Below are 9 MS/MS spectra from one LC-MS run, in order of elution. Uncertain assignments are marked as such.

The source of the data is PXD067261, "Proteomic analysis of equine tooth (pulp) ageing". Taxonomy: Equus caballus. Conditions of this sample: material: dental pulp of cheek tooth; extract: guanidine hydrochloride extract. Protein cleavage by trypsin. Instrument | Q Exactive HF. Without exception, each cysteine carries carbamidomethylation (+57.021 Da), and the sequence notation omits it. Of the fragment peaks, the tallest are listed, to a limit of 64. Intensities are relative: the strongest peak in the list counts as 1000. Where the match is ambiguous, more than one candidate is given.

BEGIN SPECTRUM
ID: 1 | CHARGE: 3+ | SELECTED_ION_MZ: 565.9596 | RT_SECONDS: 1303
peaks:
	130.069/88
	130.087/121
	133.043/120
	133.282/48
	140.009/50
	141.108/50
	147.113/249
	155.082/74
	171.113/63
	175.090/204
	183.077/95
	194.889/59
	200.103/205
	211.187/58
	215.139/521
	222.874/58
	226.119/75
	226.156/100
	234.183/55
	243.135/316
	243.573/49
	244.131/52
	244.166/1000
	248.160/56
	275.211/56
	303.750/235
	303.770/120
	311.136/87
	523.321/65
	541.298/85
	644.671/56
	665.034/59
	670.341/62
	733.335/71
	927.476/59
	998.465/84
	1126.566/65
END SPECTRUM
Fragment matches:
y1-NH3 130.087
y1 147.113
AQ internal 200.103
a2 215.139
y2-H2O 226.156
b2 243.135
y2 244.166
y5 541.298
y6 670.341
y8 927.476
y10 1126.566
Match: IEAQQAQKEEAPEPK (confident)
PTMs: none
Theoretical neutral mass: 1694.8475 Da
Precursor error: +5.6 ppm
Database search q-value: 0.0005

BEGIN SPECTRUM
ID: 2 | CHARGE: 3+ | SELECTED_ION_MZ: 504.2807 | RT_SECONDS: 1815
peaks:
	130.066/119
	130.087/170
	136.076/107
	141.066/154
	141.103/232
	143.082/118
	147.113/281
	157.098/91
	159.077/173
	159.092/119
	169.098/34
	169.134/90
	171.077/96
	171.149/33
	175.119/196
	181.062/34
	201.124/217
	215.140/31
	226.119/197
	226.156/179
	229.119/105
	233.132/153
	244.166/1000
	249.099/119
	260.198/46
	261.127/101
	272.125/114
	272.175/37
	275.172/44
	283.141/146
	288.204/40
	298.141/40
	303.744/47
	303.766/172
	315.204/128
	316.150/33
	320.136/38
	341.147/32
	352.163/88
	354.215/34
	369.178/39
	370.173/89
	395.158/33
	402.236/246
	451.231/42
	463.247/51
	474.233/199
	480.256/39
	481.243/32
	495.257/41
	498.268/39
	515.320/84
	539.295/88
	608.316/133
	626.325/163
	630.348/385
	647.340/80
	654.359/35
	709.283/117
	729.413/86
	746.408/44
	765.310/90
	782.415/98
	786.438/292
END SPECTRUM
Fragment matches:
y1-NH3 130.087
SA-H2O internal 141.066
y1 147.113
VG internal 157.098
SA internal 159.077
b4-NH3^2 169.098
IS internal 201.124
PQ internal 226.119
y2-H2O 226.156
DI internal 229.119
y2 244.166
GVD internal 272.125
PQG internal 283.141
DIS-H2O internal 298.141
y3 315.204
DIS internal 316.150
b4 354.215
PQGS internal 370.173
y4 402.236
y5 515.320
b6 539.295
b7-H2O 608.316
b7 626.325
y6 630.348
y7 729.413
b9 782.415
y8 786.438
Match: GAKPQGSVGVDISAPK (confident)
PTMs: none
Theoretical neutral mass: 1509.8151 Da
Precursor error: +3.4 ppm
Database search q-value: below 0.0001

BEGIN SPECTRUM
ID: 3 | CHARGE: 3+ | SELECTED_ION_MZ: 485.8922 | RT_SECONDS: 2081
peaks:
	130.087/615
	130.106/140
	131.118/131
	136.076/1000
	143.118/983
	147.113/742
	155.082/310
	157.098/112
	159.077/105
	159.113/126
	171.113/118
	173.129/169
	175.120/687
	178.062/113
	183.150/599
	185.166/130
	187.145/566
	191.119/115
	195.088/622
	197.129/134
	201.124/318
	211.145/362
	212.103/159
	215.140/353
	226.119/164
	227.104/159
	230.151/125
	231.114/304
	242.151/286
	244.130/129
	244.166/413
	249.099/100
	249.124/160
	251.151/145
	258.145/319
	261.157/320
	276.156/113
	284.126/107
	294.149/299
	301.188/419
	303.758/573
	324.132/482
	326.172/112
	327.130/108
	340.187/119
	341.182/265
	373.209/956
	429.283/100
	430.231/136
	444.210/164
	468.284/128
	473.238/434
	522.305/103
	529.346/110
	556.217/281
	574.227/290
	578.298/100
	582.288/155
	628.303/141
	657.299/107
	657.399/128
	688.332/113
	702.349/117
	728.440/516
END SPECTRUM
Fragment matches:
y1-NH3 130.087
immonium Y 136.076
y1 147.113
b2 195.088
y2-CH4SO 230.151
y2 294.149
b3 324.132
y4-CH4SO 430.231
b5-H2O 556.217
b5 574.227
Match: GHEYSIQFAEM(ox)K (probable)
PTMs: oxidation on M11
Theoretical neutral mass: 1454.6500 Da
Precursor error: +3.3 ppm
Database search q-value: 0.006

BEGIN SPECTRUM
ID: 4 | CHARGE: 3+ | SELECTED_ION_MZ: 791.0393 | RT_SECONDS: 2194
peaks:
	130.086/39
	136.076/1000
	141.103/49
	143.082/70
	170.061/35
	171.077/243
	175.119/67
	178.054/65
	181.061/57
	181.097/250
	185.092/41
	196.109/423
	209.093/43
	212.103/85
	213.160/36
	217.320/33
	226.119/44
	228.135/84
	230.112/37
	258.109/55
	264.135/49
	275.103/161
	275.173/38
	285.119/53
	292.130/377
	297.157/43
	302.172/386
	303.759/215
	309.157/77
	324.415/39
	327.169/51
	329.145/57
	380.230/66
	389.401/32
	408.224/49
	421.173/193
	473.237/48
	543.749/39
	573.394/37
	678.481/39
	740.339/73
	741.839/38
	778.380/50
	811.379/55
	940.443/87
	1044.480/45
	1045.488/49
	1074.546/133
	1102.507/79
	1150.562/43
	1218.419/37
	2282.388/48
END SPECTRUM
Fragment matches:
y1-NH3 130.086
immonium Y 136.076
AAS-H2O internal 212.103
AGP internal 226.119
AAS internal 230.112
a2 264.135
b2-NH3 275.103
y3 275.173
b2 292.130
PPN internal 309.157
QEA internal 329.145
PPNV internal 408.224
b3 421.173
y7 740.339
y8 811.379
y19^2 940.443
y10 1045.488
y11 1102.507
Match: YQEAPPNVANNAGPHAASCFGAK (probable)
PTMs: only the fixed ones
Theoretical neutral mass: 2370.0811 Da
Precursor error: +6.3 ppm
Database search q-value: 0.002

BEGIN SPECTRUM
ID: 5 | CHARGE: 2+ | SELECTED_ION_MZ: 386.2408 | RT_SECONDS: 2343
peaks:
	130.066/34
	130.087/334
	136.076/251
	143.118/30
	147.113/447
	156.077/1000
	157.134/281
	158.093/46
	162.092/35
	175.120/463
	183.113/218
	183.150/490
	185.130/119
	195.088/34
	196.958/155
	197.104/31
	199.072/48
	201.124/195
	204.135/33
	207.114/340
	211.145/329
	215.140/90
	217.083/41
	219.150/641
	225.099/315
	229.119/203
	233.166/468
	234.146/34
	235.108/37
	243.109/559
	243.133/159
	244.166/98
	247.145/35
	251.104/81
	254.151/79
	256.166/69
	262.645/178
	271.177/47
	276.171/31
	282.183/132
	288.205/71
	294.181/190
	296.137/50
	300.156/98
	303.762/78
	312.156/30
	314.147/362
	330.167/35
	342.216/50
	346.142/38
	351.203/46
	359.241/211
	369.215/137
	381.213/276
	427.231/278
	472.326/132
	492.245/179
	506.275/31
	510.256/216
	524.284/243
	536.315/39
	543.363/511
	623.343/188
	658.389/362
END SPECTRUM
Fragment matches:
y1-NH3 158.093
y1 175.120
a2 201.124
b2 229.119
y2-NH3 271.177
y2 288.205
b3 300.156
y3-NH3 342.216
y3 359.241
y4 472.326
y5 543.363
y6 658.389
Match: LDALAIR (likely); else DLALAIR (unlikely)

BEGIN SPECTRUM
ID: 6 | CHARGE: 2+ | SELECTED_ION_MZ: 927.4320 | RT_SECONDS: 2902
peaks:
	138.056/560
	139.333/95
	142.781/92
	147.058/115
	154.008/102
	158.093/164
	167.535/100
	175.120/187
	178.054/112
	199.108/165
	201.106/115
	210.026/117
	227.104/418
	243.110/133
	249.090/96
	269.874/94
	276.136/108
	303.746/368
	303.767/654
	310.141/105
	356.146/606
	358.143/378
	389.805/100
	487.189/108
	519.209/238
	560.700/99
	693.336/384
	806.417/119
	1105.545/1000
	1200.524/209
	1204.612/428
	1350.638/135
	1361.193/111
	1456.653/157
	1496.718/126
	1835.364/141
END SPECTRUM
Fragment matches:
y1-NH3 158.093
y1 175.120
PE-CO internal 199.108
a2 201.106
PE internal 227.104
QN internal 243.110
PEE internal 356.146
b3 358.143
b4 487.189
PEEY internal 519.209
y6 693.336
y7 806.417
y10 1105.545
y11 1204.612
y12-NH3 1350.638
y13 1496.718
Match: MPEEYVGQNIGLSTCR (probable)
PTMs: only the fixed ones
Theoretical neutral mass: 1852.8448 Da
Precursor error: +2.5 ppm
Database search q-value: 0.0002

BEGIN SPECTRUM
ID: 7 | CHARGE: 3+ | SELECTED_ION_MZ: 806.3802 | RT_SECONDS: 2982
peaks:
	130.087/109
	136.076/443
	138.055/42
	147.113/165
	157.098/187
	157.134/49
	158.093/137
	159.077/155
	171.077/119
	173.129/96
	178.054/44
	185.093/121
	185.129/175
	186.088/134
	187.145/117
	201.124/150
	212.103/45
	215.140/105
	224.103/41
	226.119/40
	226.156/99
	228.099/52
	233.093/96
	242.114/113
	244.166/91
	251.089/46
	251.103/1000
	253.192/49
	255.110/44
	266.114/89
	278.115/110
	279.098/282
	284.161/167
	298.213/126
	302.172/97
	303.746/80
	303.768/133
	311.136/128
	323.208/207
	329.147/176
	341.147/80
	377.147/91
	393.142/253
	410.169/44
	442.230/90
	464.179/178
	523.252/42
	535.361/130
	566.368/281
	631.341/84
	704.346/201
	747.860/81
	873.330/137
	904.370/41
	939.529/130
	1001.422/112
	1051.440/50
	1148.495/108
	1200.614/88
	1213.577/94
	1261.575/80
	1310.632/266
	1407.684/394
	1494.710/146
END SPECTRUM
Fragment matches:
y1-NH3 130.087
immonium Y 136.076
y1 147.113
SP-CO internal 157.098
NA-CO internal 158.093
AS internal 159.077
IS-CO internal 173.129
SP internal 185.093
NA internal 186.088
TI-CO internal 187.145
IS internal 201.124
TI internal 215.140
a2 251.103
YN internal 278.115
b2 279.098
STI-H2O internal 284.161
STI internal 302.172
b3 393.142
b4 464.179
y4 535.361
y12^2 704.346
y13^2 747.860
y10 1213.577
y11 1310.632
y12 1407.684
y13 1494.710
Match: DYNASASTISPPSSMEEDKFIK (probable)
PTMs: none
Theoretical neutral mass: 2416.1104 Da
Precursor error: +3.5 ppm
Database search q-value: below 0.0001

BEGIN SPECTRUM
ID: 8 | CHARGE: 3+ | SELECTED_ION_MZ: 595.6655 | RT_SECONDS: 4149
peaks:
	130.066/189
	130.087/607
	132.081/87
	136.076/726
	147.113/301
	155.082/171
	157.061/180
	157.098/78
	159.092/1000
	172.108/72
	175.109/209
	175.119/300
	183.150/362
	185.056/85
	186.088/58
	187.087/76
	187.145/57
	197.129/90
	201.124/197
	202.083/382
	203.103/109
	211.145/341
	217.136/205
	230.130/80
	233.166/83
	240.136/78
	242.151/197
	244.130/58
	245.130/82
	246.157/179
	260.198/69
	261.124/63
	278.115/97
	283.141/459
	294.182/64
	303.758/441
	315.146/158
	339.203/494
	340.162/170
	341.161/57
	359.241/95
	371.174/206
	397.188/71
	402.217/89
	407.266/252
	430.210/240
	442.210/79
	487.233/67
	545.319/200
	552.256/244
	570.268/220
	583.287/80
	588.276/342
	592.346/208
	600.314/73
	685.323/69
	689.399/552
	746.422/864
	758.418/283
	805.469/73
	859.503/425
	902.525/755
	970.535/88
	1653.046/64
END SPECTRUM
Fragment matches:
y1-NH3 130.087
y1 147.113
immonium W 159.092
a2 175.109
b2 203.103
y2 260.198
PGQ internal 283.141
WAG internal 315.146
PLQ internal 339.203
GPGQ internal 340.162
b3-H2O 371.174
y3 407.266
PGQF internal 430.210
b4-H2O 442.210
b6-H2O 570.268
b6 588.276
y5 592.346
y6 689.399
y7 746.422
y8 859.503
y9-NH3 970.535
Match: TTWAGAPLQLGPGQFLK (confident)
PTMs: none
Theoretical neutral mass: 1783.9621 Da
Precursor error: +7.0 ppm
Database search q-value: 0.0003

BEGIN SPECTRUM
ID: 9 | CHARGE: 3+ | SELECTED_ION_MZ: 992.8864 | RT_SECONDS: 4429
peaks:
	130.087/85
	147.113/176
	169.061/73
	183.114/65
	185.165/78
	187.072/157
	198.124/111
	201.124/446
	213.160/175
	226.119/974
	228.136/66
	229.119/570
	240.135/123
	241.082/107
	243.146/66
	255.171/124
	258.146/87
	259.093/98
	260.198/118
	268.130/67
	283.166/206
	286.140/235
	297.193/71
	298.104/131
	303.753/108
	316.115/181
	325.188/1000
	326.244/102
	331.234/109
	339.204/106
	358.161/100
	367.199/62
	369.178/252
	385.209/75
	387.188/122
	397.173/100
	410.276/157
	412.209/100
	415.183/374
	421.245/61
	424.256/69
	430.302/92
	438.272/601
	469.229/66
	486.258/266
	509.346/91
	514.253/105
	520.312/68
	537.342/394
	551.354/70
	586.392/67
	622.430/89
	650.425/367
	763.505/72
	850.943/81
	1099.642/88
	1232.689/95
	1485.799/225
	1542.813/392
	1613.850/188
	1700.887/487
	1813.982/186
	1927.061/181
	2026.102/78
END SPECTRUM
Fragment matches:
y1-NH3 130.087
y1 147.113
a2 201.124
AGP internal 226.119
b2 229.119
y2 260.198
EGV-H2O internal 268.130
EGV internal 286.140
EEG-H2O internal 298.104
EEG internal 316.115
VPQ internal 325.188
LVL internal 326.244
y3 331.234
b3 358.161
a4 387.188
b4-H2O 397.173
b4 415.183
VPQV internal 424.256
y4 430.302
PQVL internal 438.272
a5 486.258
b5 514.253
PQVLV internal 537.342
y6 586.392
PQVLVL internal 650.425
y17^2 850.943
y10 1099.642
y14 1485.799
y15 1542.813
y16 1613.850
y17 1700.887
y18 1813.982
y19 1927.061
y20 2026.102
Match: VEEGVPQVLVLISAGPSSDEIRDGVVALK (confident)
PTMs: none
Theoretical neutral mass: 2975.6179 Da
Precursor error: +6.5 ppm
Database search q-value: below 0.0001